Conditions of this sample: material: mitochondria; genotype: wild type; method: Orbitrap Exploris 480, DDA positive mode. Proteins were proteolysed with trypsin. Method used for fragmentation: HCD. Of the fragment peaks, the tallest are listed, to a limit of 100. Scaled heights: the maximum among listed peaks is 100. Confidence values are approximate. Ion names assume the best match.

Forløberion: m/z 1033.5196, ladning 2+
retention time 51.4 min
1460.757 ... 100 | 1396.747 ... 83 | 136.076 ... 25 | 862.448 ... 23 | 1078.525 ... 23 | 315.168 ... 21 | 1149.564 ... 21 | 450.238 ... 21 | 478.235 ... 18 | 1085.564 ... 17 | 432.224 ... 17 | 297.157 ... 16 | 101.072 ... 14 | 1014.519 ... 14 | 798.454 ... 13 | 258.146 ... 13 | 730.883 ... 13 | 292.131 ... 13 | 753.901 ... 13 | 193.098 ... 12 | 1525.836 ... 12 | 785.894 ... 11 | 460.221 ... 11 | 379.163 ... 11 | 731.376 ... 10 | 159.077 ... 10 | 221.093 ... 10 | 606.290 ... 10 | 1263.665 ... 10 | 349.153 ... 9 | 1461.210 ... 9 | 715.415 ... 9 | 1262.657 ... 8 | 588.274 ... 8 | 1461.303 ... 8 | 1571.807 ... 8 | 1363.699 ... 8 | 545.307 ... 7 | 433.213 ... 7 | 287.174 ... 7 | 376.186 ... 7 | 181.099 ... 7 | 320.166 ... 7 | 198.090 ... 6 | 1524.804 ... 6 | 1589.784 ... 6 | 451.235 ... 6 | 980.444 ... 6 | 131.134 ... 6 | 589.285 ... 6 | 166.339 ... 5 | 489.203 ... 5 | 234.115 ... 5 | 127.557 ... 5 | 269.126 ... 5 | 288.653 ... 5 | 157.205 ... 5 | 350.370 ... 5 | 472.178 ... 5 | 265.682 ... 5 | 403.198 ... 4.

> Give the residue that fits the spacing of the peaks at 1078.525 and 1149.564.
Difference 71.039, in line with alanine (A) (residue mass 71.037).

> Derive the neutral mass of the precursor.
The calculation (m/z − 1.00728) × 2 returns 2065.025 Da.

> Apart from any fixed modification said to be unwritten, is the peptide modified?
Modified: yes (oxidation on M13).

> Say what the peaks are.
m/z 432.224: y3 +QER
m/z 545.307: y4 +L
m/z 715.415: y6 +GL
m/z 862.448: y7 +M(ox)
m/z 1078.525: y9 +TD
m/z 1149.564: y10 +A
m/z 1262.657: y11 +L
m/z 1363.699: y12 +T
m/z 1460.757: y13 +P
m/z 730.883: y13++
m/z 159.077: b2 +SA
m/z 258.146: b3 +V
m/z 315.168: b4 +G
m/z 478.235: b5 +Y
m/z 606.290: b6 +Q
m/z 798.454: y7-CH4SO
m/z 1085.564: y10-CH4SO
m/z 1396.747: y13-CH4SO
m/z 1524.804: y14-CH4SO
m/z 785.894: y14-H2O++
m/z 297.157: b4-H2O
m/z 460.221: b5-H2O
m/z 588.274: b6-H2O
m/z 287.174: a4
m/z 450.238: a5
m/z 193.098: int(GY-CO)
m/z 221.093: int(GY)
m/z 292.131: int(YQ)
m/z 349.153: int(GYQ)
m/z 101.072: immonium Q
m/z 136.076: immonium Y
m/z 1263.665: y11 isotope

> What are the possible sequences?
SAVGYQPTLATDM(ox)GLLQER
Chance of being right: 99%
Alternatives: n/a

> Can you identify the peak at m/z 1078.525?
The m/z 1078.525 peak is y9, meaning the last 9 residues (TDMGLLQER), charge 1+.

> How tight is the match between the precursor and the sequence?
The error is +4.7 ppm relative to the theoretical m/z of 1033.5148.

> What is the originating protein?
ATP synthase subunit beta, mitochondrial (ATP2, P00830), residues 310 to 328.